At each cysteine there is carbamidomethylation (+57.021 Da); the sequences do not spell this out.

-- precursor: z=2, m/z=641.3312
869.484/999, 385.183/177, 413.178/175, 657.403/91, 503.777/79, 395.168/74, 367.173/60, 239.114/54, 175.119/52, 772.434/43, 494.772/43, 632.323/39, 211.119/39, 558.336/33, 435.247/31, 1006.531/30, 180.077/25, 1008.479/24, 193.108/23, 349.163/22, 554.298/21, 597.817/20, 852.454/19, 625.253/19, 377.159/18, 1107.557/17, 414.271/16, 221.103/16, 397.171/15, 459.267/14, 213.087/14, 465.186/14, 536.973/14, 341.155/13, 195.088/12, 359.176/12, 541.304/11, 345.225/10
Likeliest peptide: SSTHPDVVNAVR
ID confidence: confident
Modified residues: none
Theoretical neutral mass: 1280.6473 Da
Precursor error: +0.4 ppm
Source protein: Fructose-1,6-bisphosphate aldolase/phosphatase (fbp, O67659)
Location: 19-30
Order not fixed by the main ion series: none
Fragment annotation:
y(1): 175.119
int(TH-28): 211.119
int(PD): 213.087
int(TH-18): 221.103
int(TH): 239.114
y(3): 345.225
a(4): 385.183
b(4)-18: 395.168
b(4): 413.178
y(8)^2: 435.247
y(4): 459.267
y(9)-18^2: 494.772
y(9)^2: 503.777
y(5)-17: 541.304
y(10)^2: 554.298
y(5): 558.336
y(11)^2: 597.817
b(6): 625.253
precursor-18^2: 632.323
y(6): 657.403
y(7): 772.434
y(8)-17: 852.454
y(8): 869.484
y(9): 1006.531
b(10): 1008.479
b(11): 1107.557

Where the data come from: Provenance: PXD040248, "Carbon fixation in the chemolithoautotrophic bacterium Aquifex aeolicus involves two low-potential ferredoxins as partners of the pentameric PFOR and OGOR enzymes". Organism(s): Aquifex aeolicus. Proteins were proteolysed with trypsin. Data were collected with HCD fragmentation on Q Exactive.